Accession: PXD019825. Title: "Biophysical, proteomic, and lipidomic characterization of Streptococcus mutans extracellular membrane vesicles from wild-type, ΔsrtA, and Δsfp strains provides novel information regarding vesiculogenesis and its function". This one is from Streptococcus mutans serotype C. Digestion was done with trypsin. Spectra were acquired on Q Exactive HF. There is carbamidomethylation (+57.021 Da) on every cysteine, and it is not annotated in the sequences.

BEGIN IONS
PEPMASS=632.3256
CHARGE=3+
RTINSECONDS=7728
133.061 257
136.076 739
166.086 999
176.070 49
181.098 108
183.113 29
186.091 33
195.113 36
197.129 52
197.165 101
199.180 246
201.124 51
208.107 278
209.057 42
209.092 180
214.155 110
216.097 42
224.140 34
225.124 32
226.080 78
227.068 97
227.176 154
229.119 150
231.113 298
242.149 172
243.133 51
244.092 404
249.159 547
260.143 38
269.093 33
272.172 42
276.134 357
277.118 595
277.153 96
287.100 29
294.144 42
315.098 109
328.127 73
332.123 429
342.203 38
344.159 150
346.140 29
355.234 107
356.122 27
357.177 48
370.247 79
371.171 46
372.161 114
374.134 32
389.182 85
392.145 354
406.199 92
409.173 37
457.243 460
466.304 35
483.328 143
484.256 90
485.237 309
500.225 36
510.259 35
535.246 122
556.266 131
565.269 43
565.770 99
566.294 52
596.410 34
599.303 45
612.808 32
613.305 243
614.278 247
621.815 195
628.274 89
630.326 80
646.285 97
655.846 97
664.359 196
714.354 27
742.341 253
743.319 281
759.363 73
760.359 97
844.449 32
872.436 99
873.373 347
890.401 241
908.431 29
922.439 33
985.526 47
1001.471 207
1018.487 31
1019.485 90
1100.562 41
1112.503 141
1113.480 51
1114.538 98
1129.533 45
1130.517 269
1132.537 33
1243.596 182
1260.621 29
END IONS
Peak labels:
| m/z | ion |
|---|---|
| 166.086 | y1 |
| 294.144 | y2 |
| 409.173 | y3 |
| 389.182 | b3 |
| 760.359 | b6 |
| 1019.485 | b8 |
| 1260.621 | b10 |
| 276.134 | y2-H2O |
| 277.118 | y2-NH3 |
| 392.145 | y3-NH3 |
| 208.107 | b2-H2O |
| 209.092 | b2-NH3 |
| 371.171 | b3-H2O |
| 372.161 | b3-NH3 |
| 484.256 | b4-H2O |
| 485.237 | b4-NH3 |
| 613.305 | b5-H2O |
| 614.278 | b5-NH3 |
| 742.341 | b6-H2O |
| 743.319 | b6-NH3 |
| 873.373 | b7-H2O |
| 1001.471 | b8-H2O |
| 1129.533 | b9-H2O |
| 1130.517 | b9-NH3 |
| 565.269 | b9-H2O++ |
| 565.770 | b9-NH3++ |
| 1243.596 | b10-NH3 |
| 621.815 | b10-H2O++ |
| 199.180 | internal LL-CO |
| 201.124 | internal ID-CO |
| 214.155 | internal QL-CO |
| 216.097 | internal DQ-CO |
| 225.124 | internal IE-H2O |
| 227.176 | internal LL |
| 229.119 | internal ID |
| 242.149 | internal QL |
| 243.133 | internal IE |
| 244.092 | internal DQ |
| 249.159 | internal YI-CO |
| 260.143 | internal MK |
| 277.153 | internal YI |
| 342.203 | internal LID |
| 355.234 | internal QLL |
| 357.177 | internal IDQ |
| 370.247 | internal KQL |
| 406.199 | internal YIE |
| 483.328 | internal KQLL |
| 136.076 | imm(Y) |
Candidate: QPYIEEMKQLLIDQF
ID confidence: near certain, 99%
Modifications: none
Formula: C87H135N19O26S
Precursor mass error: +0.2 ppm
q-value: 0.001
Observed mass: 1893.955 Da
Residues whose order the peaks leave open: Q1-Y3, I4-E6, M7-K8, Q9-L10